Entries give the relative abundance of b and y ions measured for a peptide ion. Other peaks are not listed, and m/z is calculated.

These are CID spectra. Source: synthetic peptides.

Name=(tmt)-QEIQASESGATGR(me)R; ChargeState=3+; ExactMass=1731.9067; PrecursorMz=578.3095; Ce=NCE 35
#mz,height,assignment
173.121,0.03,y2++
175.119,0.18,y1
201.632,0.01,y3++
252.156,0.05,y4++
287.675,0.09,y5++
316.185,0.09,y6++
345.236,0.06,y2
358.229,0.12,b1
359.701,0.77,y7++
402.257,0.16,y3
424.223,0.12,y8++
467.739,0.10,y9++
487.271,0.62,b2
503.305,0.29,y4
567.286,0.74,y11++
574.342,0.03,y5
600.355,0.48,b3
623.829,0.29,y12++
631.363,0.06,y6
688.350,0.29,y13++
718.395,0.18,y7
728.414,0.43,b4
779.905,1.00,b13++
799.451,0.34,b5
847.438,0.03,y8
886.483,0.14,b6
934.470,0.03,y9
1015.526,0.23,b7
1102.558,0.03,b8
1331.664,0.01,b11
1388.686,0.01,b12
//

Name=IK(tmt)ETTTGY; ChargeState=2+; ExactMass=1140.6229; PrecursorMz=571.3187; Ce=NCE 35
#mz,height,assignment
182.081,0.18,y1
239.103,0.16,y2
340.150,0.38,y3
351.223,0.06,b4++
401.747,0.07,b5++
441.198,0.25,y4
452.271,0.20,b6++
471.349,0.99,b2
480.782,1.00,b7++
514.777,0.07,y7++
542.246,0.19,y5
600.392,0.21,b3
671.288,0.15,y6
701.440,0.33,b4
802.487,0.81,b5
903.535,0.26,b6
960.556,0.09,b7
//

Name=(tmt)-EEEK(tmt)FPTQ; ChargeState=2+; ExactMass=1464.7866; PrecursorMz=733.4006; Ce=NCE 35
#mz,height,assignment
248.124,0.26,y2
345.177,0.21,y3
359.213,0.32,b1
487.782,0.25,b4++
488.255,1.00,b2
492.245,0.14,y4
554.298,0.04,y7++
561.316,0.47,b5++
617.298,0.53,b3
849.503,0.22,y5
974.556,0.22,b4
978.546,0.16,y6
1107.588,0.12,y7
1121.624,0.25,b5
1218.677,0.02,b6
//

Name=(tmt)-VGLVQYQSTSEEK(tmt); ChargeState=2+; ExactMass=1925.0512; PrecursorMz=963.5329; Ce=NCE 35
#mz,height,assignment
329.239,0.26,b1
376.276,0.41,y1
386.260,0.44,b2
499.344,0.96,b3
505.318,0.45,y2
598.413,0.95,b4
634.361,0.20,y3
664.830,0.01,y9++
721.393,0.41,y4
726.471,0.99,b5
799.417,0.01,y12++
822.441,0.37,y5
889.534,0.61,b6
909.473,0.93,y6
1017.593,0.60,b7
1037.531,0.55,y7
1104.625,0.19,b8
1200.595,0.98,y8
1205.673,0.17,b9
1292.705,0.11,b10
1328.653,1.00,y9
1421.747,0.36,b11
1427.722,0.61,y10
1540.806,0.10,y11
1550.790,0.50,b12
1597.827,0.75,y12
//

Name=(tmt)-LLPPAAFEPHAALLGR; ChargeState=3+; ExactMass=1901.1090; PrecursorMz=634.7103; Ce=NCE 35
#mz,height,assignment
232.140,0.03,y2
343.254,0.08,b1
345.224,0.04,y3
369.224,0.13,y7++
417.751,0.42,y8++
456.338,0.37,b2
458.309,0.09,y4
482.272,0.02,y9++
529.346,0.26,y5
553.391,0.04,b3
555.806,0.08,y10++
591.325,0.07,y11++
600.383,0.43,y6
651.874,0.15,b10++
675.370,0.02,y13++
687.393,0.15,b11++
721.481,0.27,b5
722.911,0.17,b12++
723.896,0.25,y14++
737.442,0.15,y7
779.453,0.10,b13++
780.438,0.07,y15++
792.518,0.59,b6
834.494,1.00,y8
835.995,0.50,b14++
864.506,0.04,b15++
939.586,0.11,b7
963.537,0.11,y9
1068.629,0.45,b8
1110.605,0.05,y10
1181.643,0.02,y11
//

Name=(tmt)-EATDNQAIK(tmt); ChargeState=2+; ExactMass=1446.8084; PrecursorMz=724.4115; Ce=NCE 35
#mz,height,assignment
359.213,0.10,b1
376.276,0.39,y1
401.753,0.03,y5++
430.250,0.08,b2
459.266,0.03,y6++
489.360,0.18,y2
509.790,0.02,y7++
531.298,0.06,b3
545.309,0.04,y8++
560.397,0.13,y3
646.325,1.00,b4
688.456,0.18,y4
760.367,0.08,b5
802.498,0.60,y5
888.426,0.14,b6
917.525,0.07,y6
959.463,0.20,b7
1018.573,0.13,y7
1072.547,0.26,b8
1089.610,0.13,y8
//

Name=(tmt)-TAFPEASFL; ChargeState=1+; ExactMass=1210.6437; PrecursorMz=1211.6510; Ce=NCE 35
#mz,height,assignment
402.255,0.24,b2
549.323,1.00,b3
646.376,0.03,b4
663.335,0.23,y6
775.419,0.58,b5
810.403,0.14,y7
846.456,0.59,b6
881.440,0.02,y8
933.488,0.67,b7
1080.556,0.64,b8
//

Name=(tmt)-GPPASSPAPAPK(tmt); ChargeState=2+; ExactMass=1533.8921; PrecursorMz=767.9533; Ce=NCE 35
#mz,height,assignment
287.192,0.08,b1
376.276,0.07,y1
384.244,0.03,b2
473.328,1.00,y2
544.366,0.04,y3
552.334,0.13,b4
576.335,0.02,y10++
624.861,0.84,y11++
639.366,0.17,b5
641.418,0.53,y4
712.456,0.05,y5
726.398,0.37,b6
809.508,0.36,y6
894.488,0.40,b8
896.540,0.13,y7
983.572,0.09,y8
991.541,0.02,b9
1054.609,0.02,y9
1062.578,0.62,b10
1151.662,0.07,y10
1248.715,0.12,y11
//

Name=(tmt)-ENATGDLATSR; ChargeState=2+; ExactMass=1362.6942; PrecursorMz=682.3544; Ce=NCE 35
#mz,height,assignment
262.151,0.01,y2
331.677,0.06,y6++
359.213,0.15,b1
360.188,0.03,y7++
363.199,0.02,y3
434.236,0.02,y4
473.256,0.08,b2
503.252,0.03,y10++
544.293,0.09,b3
547.320,0.98,y5
645.341,0.08,b4
662.347,0.03,y6
702.362,0.03,b5
719.368,0.07,y7
817.389,1.00,b6
820.416,0.08,y8
891.453,0.08,y9
930.473,0.10,b7
1001.510,0.13,b8
1005.496,0.17,y10
1102.558,0.04,b9
1189.590,0.06,b10
//

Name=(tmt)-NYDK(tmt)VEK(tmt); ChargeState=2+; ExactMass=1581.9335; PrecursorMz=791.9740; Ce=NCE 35
#mz,height,assignment
344.213,0.11,b1
376.276,1.00,y1
481.326,0.66,y4++
490.284,0.15,b4++
505.318,0.14,y2
507.276,0.07,b2
538.839,0.09,y5++
539.818,0.06,b5++
604.387,0.27,y3
620.371,0.13,y6++
622.303,0.64,b3
961.645,0.64,y4
979.561,0.10,b4
1076.672,0.11,y5
1078.630,0.12,b5
1207.672,0.23,b6
1239.735,0.08,y6
//

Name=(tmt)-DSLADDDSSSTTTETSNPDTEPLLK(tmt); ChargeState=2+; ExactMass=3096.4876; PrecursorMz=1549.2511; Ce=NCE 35
#mz,height,assignment
489.360,0.08,y2
545.313,0.12,b3
602.444,0.01,y3
616.350,0.10,b4
699.497,1.00,y4
731.377,0.45,b5
828.539,0.11,y5
846.404,0.41,b6
929.587,0.49,y6
961.431,0.70,b7
1044.614,0.04,y7
1048.463,0.08,b8
1141.667,0.75,y8
1222.527,0.09,b10
1255.710,0.11,y9
1323.575,0.13,b11
1333.640,0.05,y23++
1342.742,0.11,y10
1377.156,0.01,y24++
1424.623,0.09,b12
1443.789,0.30,y11
1525.670,0.04,b13
1572.832,0.11,y12
1654.713,0.20,b14
1673.880,0.13,y13
1755.761,0.10,b15
1774.927,0.09,y14
1842.793,0.04,b16
1875.975,0.07,y15
1956.836,0.46,b17
1963.007,0.07,y16
//

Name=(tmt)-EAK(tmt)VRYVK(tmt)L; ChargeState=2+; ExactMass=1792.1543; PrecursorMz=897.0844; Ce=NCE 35
#mz,height,assignment
359.213,0.04,b1
430.250,0.02,b2
489.360,0.07,y2
521.842,0.02,b5++
588.428,0.03,y3
603.374,0.02,b6++
652.908,0.06,b7++
682.463,0.02,y7++
717.982,1.00,y8++
751.492,0.12,y4
787.508,0.10,b3
831.537,0.77,b8++
886.576,0.04,b4
907.593,0.10,y5
1006.661,0.06,y6
1042.677,0.05,b5
1205.741,0.03,b6
1304.809,0.07,b7
1363.919,0.03,y7
1434.956,0.07,y8
//